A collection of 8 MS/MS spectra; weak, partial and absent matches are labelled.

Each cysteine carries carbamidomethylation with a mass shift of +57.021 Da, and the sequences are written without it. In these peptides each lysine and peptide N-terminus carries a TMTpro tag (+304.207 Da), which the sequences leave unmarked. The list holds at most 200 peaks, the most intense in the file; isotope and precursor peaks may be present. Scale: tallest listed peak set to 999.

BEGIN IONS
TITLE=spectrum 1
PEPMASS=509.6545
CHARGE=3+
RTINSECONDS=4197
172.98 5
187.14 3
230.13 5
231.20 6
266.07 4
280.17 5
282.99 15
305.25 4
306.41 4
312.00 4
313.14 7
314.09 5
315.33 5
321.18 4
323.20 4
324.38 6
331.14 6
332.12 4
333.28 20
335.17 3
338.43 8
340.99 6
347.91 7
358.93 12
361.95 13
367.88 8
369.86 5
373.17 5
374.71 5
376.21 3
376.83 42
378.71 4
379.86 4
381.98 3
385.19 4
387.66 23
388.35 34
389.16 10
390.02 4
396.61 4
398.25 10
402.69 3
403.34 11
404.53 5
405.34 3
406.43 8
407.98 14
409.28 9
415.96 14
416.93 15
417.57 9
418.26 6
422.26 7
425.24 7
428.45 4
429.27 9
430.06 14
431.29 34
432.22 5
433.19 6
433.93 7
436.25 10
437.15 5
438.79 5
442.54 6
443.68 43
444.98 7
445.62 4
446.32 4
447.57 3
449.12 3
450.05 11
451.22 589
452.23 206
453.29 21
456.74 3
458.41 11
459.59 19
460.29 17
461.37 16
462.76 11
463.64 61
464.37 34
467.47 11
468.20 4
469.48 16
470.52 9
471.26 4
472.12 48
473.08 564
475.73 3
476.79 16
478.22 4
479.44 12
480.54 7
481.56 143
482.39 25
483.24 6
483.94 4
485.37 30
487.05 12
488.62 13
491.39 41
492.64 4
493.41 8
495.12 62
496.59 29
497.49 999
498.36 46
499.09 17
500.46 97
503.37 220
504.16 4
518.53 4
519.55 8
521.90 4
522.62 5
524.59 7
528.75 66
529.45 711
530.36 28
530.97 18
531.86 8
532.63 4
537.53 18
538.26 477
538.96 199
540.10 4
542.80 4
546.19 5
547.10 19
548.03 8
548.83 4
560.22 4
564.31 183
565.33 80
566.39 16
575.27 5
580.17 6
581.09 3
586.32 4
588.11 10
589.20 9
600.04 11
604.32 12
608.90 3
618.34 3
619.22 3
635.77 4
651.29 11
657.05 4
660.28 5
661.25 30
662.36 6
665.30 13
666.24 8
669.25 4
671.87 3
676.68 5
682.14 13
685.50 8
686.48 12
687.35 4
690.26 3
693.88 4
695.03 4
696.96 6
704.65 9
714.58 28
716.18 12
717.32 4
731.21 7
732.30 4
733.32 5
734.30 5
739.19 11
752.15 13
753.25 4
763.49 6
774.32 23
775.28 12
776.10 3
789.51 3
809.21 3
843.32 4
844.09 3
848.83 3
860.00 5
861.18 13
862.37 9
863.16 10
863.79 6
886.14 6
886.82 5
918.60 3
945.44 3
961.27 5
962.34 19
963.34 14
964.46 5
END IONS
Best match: QDLLSTLK as its M+1 isotope
P(correct): 95%
Close rivals: none in contention
Formula: C56[13C]14H122N12[15N]4O20; Matched intensity: 52%; Backbone bonds with an ion: 5 of 7; Observed mass: 1525.942 Da (M+1 peak)
Fragment assignments: y1 (451.22), y2 (564.31), y4²⁺ (376.83), b3 (661.25), b4 (774.32), b4²⁺ (387.66), b5²⁺ (431.29), b7²⁺ (538.26), b6-H2O²⁺ (473.08), b7-H2O²⁺ (529.45), b6²⁺ or y6-NH3²⁺ (481.56), precursor-H2O³⁺ (503.37), y1 M+1 (452.23), y2 M+1 (565.33), b3 M+1 (662.36), b4 M+1 (775.28)

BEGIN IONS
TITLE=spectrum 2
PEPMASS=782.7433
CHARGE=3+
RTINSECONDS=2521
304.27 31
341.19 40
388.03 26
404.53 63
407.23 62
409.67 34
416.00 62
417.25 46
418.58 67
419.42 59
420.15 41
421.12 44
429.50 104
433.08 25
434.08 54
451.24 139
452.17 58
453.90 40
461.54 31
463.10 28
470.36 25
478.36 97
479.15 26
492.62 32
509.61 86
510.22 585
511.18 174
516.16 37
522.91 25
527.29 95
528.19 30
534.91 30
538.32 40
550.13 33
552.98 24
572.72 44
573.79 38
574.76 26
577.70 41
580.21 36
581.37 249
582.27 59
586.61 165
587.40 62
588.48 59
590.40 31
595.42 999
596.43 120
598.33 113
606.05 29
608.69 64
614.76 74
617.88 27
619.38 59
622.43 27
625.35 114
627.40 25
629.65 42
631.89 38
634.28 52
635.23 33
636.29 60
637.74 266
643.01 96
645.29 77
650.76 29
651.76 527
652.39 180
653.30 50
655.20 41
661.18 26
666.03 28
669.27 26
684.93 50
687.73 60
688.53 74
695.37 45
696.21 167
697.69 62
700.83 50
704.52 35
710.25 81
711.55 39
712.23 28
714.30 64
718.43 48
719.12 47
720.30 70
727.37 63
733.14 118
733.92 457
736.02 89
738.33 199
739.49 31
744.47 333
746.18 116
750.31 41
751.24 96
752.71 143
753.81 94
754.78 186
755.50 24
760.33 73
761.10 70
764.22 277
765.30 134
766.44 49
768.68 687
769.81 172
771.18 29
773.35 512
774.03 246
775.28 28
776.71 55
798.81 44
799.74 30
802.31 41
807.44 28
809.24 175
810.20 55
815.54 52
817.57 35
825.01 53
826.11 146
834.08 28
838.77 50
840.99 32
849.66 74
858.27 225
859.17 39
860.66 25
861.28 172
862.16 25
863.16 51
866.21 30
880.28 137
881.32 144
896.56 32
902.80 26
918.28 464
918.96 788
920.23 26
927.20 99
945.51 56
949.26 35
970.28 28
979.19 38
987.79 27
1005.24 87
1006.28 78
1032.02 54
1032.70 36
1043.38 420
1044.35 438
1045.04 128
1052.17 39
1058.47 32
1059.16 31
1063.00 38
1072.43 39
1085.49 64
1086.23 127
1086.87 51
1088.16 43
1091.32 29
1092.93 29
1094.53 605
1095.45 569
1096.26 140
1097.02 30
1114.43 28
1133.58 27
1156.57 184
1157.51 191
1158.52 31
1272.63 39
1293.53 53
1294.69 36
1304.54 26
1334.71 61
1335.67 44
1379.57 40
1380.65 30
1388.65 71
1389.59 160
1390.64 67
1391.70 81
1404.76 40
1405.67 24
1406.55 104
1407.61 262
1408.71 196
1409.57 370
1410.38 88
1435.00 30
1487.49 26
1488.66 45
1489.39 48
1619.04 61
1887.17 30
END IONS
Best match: RHEMPPHIYAIADTAYR as its M+1 isotope
P(correct): 99%
Close rivals: none in contention
Formula: C99[13C]7H162N28[15N]2O28S; Matched intensity: 33%; Backbone bonds with an ion: 13 of 16; Protein: Myosin-11 (MYH11, P35749); Protein positions: 147-163; Observed mass: 2345.208 Da (M+1 peak)
Fragment assignments: y4 (510.22), y5 (625.35), y6 (696.21), y7 (809.24), y8 (880.28), y9 (1043.38), y10 (1156.57), y11 (1293.53), y13²⁺ (744.47), b2 (598.33), b3 (727.37), b4 (858.27), b5²⁺ (478.36), b7²⁺ (595.42), b8²⁺ (651.76), b9²⁺ (733.14), b10²⁺ (768.68), b12²⁺ (861.28), b13²⁺ (918.96), b16²⁺ (1086.23), b2-NH3 (581.37), b3-NH3 (710.25), b8-H2O²⁺ (643.01), y4 M+1 (511.18), b2-NH3 M+1 (582.27), y7 M+1 (810.20), b4 M+1 (859.17), y11 M+1 (1294.69)

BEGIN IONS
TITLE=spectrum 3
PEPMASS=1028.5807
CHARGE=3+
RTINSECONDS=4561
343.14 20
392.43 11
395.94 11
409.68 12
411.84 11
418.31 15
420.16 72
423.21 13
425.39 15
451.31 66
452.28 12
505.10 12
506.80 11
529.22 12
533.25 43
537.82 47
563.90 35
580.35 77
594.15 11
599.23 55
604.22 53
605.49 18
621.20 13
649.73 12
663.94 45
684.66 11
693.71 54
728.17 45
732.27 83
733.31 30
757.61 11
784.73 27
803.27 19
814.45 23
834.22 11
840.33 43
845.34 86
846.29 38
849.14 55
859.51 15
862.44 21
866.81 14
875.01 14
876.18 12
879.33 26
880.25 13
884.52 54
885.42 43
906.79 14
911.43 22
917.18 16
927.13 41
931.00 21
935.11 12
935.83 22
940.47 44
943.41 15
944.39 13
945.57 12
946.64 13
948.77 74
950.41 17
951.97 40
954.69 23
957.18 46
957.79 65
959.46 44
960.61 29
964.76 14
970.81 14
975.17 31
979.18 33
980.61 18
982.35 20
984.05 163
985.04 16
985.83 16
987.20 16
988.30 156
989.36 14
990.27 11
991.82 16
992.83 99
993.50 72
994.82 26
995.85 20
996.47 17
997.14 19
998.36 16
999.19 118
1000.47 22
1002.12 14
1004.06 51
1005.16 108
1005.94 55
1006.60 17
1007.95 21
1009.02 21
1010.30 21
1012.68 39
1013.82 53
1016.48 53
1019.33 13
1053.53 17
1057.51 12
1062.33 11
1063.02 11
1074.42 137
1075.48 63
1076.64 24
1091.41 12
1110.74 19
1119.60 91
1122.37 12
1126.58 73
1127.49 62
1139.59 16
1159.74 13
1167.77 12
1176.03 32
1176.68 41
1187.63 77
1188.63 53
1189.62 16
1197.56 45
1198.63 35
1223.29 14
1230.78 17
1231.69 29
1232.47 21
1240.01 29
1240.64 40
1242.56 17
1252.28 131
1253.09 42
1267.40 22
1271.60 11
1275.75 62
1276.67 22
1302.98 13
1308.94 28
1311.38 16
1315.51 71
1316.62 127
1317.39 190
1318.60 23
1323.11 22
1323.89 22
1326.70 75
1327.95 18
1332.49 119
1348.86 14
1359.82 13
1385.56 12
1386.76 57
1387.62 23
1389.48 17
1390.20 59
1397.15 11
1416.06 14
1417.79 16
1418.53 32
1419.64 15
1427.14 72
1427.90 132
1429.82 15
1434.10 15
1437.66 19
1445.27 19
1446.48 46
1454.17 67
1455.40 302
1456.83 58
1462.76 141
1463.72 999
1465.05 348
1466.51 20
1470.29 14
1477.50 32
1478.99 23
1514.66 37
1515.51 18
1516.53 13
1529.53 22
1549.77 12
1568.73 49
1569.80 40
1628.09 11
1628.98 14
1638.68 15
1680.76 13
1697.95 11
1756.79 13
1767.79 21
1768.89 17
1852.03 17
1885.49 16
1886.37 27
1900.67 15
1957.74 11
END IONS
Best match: DLAQINDLQAQLEEANKEK as its M+1 isotope
P(correct): 99%
Close rivals: none in contention
Formula: C115[13C]21H227N29[15N]6O44; Matched intensity: 27%; Backbone bonds with an ion: 18 of 18; Protein: Unconventional myosin-XVIIIa (MYO18A, Q92614); Protein positions: 1772-1790; Observed mass: 3082.720 Da (M+1 peak)
Fragment assignments: y1 (451.31), y2 (580.35), y3 (1012.68), y4 (1126.58), y5 (1197.56), y6 (1326.70), y8 (1568.73), y10²⁺ (884.52), y12²⁺ (1005.16), y14²⁺ (1119.60), y15²⁺ (1176.03), y17²⁺ (1275.75), y18²⁺ (1332.49), b1 (420.16), b2 (533.25), b3 (604.22), b4 (732.27), b5 (845.34), b6 (959.46), b7 (1074.42), b8 (1187.63), b9 (1315.51), b10 (1386.76), b11 (1514.66), b12²⁺ (814.45), b17²⁺ (1252.28), b18²⁺ (1316.62), y1 M+1 (452.28), b4 M+1 (733.31), b5 M+1 (846.29), b6 M+1 (960.61), b7 M+1 (1075.48), y4 M+1 (1127.49), b8 M+1 (1188.63), y5 M+1 (1198.63), b10 M+1 (1387.62), b11 M+1 (1515.51), y8 M+1 (1569.80)

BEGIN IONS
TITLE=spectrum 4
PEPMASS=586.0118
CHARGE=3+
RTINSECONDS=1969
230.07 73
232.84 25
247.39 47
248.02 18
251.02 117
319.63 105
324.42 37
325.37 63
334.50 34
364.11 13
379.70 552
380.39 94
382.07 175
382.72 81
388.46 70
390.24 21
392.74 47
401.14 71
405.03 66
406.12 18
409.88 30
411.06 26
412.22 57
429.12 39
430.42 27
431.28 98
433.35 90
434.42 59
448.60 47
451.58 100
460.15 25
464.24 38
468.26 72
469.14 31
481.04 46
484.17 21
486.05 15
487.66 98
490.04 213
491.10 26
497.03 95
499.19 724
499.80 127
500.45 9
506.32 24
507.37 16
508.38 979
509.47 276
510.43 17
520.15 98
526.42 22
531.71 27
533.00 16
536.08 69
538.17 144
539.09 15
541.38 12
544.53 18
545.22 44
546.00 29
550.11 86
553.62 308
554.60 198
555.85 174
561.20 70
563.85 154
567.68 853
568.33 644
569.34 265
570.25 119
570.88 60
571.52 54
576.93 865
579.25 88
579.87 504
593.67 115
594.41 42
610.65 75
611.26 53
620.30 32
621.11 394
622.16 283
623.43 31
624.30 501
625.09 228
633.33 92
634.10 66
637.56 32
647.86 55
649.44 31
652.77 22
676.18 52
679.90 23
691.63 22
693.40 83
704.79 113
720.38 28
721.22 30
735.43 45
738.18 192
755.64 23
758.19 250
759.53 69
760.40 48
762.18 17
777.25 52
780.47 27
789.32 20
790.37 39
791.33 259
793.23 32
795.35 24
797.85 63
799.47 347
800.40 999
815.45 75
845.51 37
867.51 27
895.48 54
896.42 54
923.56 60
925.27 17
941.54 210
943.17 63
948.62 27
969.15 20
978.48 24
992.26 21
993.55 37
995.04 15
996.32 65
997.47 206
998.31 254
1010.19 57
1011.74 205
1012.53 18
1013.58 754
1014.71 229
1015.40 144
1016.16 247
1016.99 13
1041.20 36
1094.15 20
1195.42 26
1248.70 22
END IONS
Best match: YTPPPHHIGK as its M+1 isotope
P(correct): 99%
Close rivals: none in contention
Formula: C70[13C]14H129N17[15N]4O19; Matched intensity: 31%; Backbone bonds with an ion: 7 of 9; Protein: NADH dehydrogenase [ubiquinone] iron-sulfur protein 5 (NDUFS5, O43920); Protein positions: 92-101; Observed mass: 1755.014 Da (M+1 peak)
Fragment assignments: y2 (508.38), y3 (621.11), y4 (758.19), y4²⁺ (379.70), y5 (895.48), y6²⁺ (497.03), y8²⁺ (593.67), b1 (468.26), b6 (997.47), b6²⁺ (499.19), b7²⁺ (567.68), b8²⁺ (624.30), precursor-H2O³⁺ (579.87), b1 M+1 (469.14), y2 M+1 (509.47)

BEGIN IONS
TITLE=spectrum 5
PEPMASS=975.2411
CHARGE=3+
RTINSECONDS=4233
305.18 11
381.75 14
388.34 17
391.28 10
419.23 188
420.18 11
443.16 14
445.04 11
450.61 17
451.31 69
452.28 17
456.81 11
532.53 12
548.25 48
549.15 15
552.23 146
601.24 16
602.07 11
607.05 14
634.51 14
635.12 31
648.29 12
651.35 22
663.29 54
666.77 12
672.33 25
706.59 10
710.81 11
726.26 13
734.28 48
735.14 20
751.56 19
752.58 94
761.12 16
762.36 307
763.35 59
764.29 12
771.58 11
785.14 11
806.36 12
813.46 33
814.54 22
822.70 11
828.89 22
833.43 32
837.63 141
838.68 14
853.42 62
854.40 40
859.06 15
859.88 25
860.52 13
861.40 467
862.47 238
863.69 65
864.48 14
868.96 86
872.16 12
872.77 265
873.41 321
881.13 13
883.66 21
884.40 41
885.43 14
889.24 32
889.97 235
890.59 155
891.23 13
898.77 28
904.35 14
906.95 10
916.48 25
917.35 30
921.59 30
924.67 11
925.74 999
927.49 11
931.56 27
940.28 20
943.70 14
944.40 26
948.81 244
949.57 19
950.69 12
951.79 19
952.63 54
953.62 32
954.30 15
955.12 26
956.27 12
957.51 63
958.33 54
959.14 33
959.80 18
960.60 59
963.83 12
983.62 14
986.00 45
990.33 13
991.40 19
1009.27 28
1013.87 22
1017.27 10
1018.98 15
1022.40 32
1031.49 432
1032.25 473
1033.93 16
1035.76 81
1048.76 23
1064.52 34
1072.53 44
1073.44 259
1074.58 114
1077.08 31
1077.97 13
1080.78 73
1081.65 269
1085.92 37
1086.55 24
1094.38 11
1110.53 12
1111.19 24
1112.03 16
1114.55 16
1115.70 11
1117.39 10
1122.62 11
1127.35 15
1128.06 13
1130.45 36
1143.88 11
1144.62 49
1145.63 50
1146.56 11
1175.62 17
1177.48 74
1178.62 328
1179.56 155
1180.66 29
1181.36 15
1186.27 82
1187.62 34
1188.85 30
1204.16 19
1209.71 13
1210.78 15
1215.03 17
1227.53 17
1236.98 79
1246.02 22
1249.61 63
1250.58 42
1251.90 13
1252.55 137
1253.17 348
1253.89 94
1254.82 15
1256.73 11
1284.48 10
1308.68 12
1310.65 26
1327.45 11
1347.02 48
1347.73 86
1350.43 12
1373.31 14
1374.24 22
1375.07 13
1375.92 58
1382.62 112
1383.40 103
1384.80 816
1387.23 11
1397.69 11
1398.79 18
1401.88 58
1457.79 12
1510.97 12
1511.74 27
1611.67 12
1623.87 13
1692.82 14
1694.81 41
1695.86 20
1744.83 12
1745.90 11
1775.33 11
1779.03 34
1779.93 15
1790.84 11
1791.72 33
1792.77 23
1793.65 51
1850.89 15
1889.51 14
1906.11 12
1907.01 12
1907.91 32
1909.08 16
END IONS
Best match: NPFVVPDAPKAPEVTTVTK as its M+1 isotope
P(correct): 99%
Close rivals: none in contention
Formula: C116[13C]21H223N25[15N]6O37; Matched intensity: 51%; Backbone bonds with an ion: 15 of 18; Protein: Titin (TTN, Q8WZ42); Protein positions: 23659-23677; Observed mass: 2922.701 Da (M+1 peak)
Fragment assignments: y1 (451.31), y2 (552.23), y3 (651.35), y4 (752.58), y5 (853.42), y6 (952.63), y7 (1081.65), y8 (1178.62), y9 (1249.61), y11 (1779.03), y11²⁺ (889.97), y12²⁺ (925.74), y14²⁺ (1031.49), y18²⁺ (1253.17), b1 (419.23), b3 (663.29), b4 (762.36), b5 (861.40), b7 (1073.44), b8 (1144.62), b10²⁺ (837.63), b11²⁺ (873.41), b12²⁺ (921.59), b13²⁺ (986.00), b14²⁺ (1035.76), b17²⁺ (1186.27), y7-NH3 (1064.52), b15-H2O²⁺ (1077.08), b1 M+1 (420.18), y1 M+1 (452.28), b4 M+1 (763.35), y5 M+1 (854.40), b5 M+1 (862.47), y6 M+1 (953.62), b7 M+1 (1074.58), y8 M+1 (1179.56), y9 M+1 (1250.58), y11 M+1 (1779.93)

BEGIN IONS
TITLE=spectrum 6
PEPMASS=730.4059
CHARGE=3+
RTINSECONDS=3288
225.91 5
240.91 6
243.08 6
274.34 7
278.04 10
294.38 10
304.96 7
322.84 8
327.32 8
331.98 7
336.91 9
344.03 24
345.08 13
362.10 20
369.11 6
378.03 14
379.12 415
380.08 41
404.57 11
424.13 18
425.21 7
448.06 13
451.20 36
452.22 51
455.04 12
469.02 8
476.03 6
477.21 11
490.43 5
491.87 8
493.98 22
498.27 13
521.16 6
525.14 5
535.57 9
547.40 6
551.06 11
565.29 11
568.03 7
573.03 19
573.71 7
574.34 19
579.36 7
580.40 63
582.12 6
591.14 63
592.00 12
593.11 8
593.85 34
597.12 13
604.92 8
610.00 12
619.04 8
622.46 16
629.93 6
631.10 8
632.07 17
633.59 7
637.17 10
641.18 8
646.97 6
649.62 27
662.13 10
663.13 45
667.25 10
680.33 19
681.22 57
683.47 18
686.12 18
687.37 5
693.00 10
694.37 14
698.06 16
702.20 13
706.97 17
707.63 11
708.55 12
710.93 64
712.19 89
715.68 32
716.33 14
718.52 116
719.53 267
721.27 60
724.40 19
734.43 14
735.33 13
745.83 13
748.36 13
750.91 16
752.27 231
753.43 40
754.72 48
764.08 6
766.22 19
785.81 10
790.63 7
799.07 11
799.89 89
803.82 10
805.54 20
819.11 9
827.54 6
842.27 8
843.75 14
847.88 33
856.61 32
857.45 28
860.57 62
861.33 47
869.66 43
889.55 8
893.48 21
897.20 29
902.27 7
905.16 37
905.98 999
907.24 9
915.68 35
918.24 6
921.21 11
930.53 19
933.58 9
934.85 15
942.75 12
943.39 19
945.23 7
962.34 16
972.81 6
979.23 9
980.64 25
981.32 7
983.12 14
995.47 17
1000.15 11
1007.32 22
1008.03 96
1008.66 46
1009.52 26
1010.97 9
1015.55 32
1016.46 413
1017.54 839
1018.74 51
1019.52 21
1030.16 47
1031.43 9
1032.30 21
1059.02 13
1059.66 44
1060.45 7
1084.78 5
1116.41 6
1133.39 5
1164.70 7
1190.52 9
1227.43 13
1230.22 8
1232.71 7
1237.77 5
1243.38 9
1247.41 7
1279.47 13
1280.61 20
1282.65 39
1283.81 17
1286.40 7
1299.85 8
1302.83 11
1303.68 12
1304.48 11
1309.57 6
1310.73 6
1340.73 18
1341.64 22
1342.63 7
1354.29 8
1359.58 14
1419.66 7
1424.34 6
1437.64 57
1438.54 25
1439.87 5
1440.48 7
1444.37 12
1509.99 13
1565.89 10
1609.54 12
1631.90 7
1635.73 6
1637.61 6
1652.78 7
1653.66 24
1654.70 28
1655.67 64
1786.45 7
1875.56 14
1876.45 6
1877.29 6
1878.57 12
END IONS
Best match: FQTAPPGKYPN[Deamidated]GFR
P(correct): 90%
Close rivals: none in contention
Formula: C90[13C]14H155N21[15N]4O26; Matched intensity: 41%; Backbone bonds with an ion: 9 of 13; Protein: Mitochondrial carnitine/acylcarnitine carrier protein (SLC25A20, O43772); Protein positions: 237-250; Observed mass: 2188.196 Da
Fragment assignments: y3 (379.12), y5 (591.14), y7²⁺ (593.85), y10 (1437.64), y10²⁺ (719.53), y11²⁺ (754.72), y13²⁺ (869.66), b1 (452.22), b2 (580.40), b3 (681.22), b4 (752.27), b8²⁺ (718.52), b9²⁺ (799.89), b11²⁺ (905.98), b13²⁺ (1008.03), y3 M+1 (380.08), y5 M+1 (592.00), b4 M+1 (753.43), y10 M+1 (1438.54)

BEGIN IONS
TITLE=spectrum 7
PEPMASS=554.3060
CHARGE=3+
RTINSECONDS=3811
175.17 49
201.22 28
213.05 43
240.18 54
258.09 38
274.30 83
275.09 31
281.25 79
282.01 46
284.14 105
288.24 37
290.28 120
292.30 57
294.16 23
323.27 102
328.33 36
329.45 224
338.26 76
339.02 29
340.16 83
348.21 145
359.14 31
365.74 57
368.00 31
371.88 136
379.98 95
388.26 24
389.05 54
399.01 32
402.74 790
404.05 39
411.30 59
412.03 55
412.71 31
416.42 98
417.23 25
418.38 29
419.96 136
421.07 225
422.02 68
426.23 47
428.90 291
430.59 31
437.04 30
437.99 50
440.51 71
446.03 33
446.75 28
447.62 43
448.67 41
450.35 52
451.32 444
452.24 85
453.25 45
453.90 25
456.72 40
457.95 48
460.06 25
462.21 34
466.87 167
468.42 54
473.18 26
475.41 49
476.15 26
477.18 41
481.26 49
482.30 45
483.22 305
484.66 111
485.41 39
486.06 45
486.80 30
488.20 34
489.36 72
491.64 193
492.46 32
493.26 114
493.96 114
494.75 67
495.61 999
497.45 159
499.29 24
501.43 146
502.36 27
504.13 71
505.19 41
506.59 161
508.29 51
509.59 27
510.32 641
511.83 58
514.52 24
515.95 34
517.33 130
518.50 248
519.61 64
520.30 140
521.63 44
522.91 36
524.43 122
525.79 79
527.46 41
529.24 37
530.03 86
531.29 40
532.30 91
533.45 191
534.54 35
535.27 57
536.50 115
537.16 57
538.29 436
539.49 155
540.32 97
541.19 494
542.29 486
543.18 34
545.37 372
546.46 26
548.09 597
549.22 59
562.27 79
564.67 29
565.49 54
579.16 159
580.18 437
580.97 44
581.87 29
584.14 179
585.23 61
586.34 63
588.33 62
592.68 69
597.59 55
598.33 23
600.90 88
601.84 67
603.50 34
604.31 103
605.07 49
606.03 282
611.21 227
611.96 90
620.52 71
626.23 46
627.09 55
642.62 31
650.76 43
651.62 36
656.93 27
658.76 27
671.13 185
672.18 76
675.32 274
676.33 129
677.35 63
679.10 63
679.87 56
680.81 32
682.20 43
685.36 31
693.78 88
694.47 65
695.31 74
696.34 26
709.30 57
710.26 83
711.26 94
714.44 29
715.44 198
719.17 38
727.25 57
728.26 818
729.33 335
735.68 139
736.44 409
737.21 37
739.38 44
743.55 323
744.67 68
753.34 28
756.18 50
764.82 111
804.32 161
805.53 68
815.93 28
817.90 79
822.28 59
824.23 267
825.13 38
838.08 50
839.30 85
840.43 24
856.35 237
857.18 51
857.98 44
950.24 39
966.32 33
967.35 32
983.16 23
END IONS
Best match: VLSAEQGSYFVR as its M+1 isotope
P(correct): 99%
Close rivals: none in contention
Formula: C69[13C]7H119N17[15N]2O22; Matched intensity: 26%; Backbone bonds with an ion: 10 of 11; Protein: Perilipin-4 (PLIN4, Q96Q06); Protein positions: 1183-1194; Observed mass: 1659.896 Da (M+1 peak)
Fragment assignments: y3 (421.07), y4 (584.14), y5 (671.13), y6 (728.26), y7 (856.35), y7²⁺ (428.90), y8²⁺ (493.26), b2 (517.33), b3 (604.31), b4 (675.32), b5 (804.32), b6²⁺ (466.87), b7²⁺ (495.61), b10²⁺ (693.78), b11²⁺ (743.55), precursor-H2O³⁺ (548.09), y3 M+1 (422.02), y4 M+1 (585.23), y5 M+1 (672.18), b4 M+1 (676.33), y6 M+1 (729.33), y7 M+1 (857.18)

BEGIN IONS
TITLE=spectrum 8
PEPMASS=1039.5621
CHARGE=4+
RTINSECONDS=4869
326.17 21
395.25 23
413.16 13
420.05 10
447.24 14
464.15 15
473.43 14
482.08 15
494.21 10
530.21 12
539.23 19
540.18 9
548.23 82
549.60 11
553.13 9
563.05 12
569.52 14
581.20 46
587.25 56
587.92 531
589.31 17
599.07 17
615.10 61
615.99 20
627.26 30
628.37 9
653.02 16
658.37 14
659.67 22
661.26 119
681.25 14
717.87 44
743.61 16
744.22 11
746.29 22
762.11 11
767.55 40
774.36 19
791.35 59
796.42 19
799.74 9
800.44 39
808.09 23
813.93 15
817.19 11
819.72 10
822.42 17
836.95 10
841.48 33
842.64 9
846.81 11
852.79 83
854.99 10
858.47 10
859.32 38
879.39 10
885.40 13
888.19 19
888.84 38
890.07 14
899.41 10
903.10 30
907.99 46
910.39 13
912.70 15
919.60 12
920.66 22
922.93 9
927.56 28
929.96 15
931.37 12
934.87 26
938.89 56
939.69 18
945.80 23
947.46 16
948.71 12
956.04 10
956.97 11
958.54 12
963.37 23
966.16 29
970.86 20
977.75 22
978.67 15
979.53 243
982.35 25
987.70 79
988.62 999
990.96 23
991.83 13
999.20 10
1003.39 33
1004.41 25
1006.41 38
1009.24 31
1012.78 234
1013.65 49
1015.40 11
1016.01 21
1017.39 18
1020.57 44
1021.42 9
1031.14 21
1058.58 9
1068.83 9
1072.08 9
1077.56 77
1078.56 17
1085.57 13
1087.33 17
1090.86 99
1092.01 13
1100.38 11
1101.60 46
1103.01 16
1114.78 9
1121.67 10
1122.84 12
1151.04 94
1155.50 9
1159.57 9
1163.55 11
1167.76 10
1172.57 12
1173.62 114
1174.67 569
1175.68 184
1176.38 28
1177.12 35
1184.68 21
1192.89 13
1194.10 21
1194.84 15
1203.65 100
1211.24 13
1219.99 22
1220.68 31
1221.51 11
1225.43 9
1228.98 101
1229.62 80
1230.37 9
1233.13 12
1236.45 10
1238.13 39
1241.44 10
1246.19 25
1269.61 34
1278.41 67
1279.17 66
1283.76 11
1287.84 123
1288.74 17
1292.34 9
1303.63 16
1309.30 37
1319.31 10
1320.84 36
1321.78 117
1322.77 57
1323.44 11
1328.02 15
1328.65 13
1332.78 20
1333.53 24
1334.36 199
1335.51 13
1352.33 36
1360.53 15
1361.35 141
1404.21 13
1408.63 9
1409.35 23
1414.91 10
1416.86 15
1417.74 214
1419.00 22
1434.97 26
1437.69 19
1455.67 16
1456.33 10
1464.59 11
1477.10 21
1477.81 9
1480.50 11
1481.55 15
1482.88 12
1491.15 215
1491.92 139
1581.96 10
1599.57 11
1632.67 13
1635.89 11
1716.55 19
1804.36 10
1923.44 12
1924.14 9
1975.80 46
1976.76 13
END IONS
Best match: DCGCKP[Oxidation]CICTVPEVSSVFIFPPKPK
P(correct): 65%
Close rivals: none in contention
Observed mass: 4154.219 Da
Fragment assignments: y2 (548.23), y4 (1077.56), y5 (1174.67), y5²⁺ (587.92), y6 (1321.78), y6²⁺ (661.26), y7 (1434.97), y7²⁺ (717.87), y12²⁺ (977.75), y14²⁺ (1090.86), y22³⁺ (1173.62), b5 (1229.62), b10²⁺ (938.89), b11 (1975.80), b11²⁺ (988.62), b13²⁺ (1101.60), b14²⁺ (1151.04), b16²⁺ (1238.13), b17²⁺ (1287.84), b18²⁺ (1361.35), b19²⁺ (1417.74), b20²⁺ (1491.15), b23³⁺ (1203.65), b11-H2O²⁺ (979.53), b16-H2O²⁺ (1228.98), y4 M+1 (1078.56), y5 M+1 (1175.68), y6 M+1 (1322.77), b11 M+1 (1976.76)

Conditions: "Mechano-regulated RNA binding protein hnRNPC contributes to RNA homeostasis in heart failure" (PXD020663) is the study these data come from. Organism: Homo sapiens. Protease used: trypsin. The fragmentation method was CID, and the measurements were made on Orbitrap Fusion Lumos. Fragment masses are of low resolution, good to about 0.5 m/z.